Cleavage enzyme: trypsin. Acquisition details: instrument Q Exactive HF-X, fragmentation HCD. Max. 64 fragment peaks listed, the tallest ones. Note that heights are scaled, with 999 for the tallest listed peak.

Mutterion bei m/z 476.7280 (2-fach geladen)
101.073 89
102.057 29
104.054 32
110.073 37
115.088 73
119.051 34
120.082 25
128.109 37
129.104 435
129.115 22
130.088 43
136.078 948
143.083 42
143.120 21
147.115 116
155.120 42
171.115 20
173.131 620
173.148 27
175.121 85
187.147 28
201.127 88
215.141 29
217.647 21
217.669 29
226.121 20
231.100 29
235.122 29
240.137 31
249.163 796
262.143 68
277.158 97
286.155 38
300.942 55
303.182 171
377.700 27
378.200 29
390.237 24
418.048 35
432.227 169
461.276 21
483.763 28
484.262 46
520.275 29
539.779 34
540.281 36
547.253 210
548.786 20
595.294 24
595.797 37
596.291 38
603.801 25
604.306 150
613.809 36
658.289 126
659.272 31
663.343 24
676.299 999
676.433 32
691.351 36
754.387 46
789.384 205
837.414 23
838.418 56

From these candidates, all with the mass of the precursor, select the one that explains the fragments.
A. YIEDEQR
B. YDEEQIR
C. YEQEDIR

Answer: A

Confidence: secure
Annotated peaks: 101.073 immonium Q; 102.057 immonium E; 129.115 immonium R; 136.078 immonium Y; 175.121 y1; 249.163 a2; 277.158 b2; 286.155 y2-NH3; 303.182 y2; 432.227 y3; 547.253 y4; 658.289 y5-H2O; 659.272 y5-NH3; 676.299 y5; 789.384 y6